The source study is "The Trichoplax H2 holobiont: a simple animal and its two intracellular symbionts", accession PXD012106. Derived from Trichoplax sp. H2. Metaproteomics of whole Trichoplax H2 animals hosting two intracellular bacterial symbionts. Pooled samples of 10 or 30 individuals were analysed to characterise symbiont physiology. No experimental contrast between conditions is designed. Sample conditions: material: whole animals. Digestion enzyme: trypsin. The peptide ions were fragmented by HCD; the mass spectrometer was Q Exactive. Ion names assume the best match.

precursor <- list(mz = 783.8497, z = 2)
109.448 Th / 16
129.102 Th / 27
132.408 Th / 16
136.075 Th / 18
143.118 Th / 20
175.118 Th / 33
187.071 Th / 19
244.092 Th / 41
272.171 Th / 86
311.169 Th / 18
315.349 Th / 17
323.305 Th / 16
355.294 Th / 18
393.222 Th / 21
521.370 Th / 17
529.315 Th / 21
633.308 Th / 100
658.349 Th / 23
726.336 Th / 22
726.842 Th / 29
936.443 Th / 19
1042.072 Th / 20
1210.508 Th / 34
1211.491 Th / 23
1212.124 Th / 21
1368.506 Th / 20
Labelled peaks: [(175.118, "y1"), (272.171, "y2"), (529.315, "y5"), (658.349, "y6"), (936.443, "y8"), (1210.508, "y10"), (187.071, "b2"), (244.092, "b3"), (136.075, "immonium Y")]
Putative IDs:
1. ADGLNC[Carbamidomethyl]YDESGLPR - 0.99
Modified residues: carbamidomethylation on C6 | Theoretical neutral mass: 1565.6780 Da | Intensity explained: 41% | Backbone bonds with an ion: 8 of 13 | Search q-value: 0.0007 | Protein match: Serine/threonine-protein phosphatase 2A 55 kDa regulatory subunit B (TRIADDRAFT_50614, B3S3G1) | Residues the ladder does not order: A1-D2, N5-C6, Y7-D8, S10-L12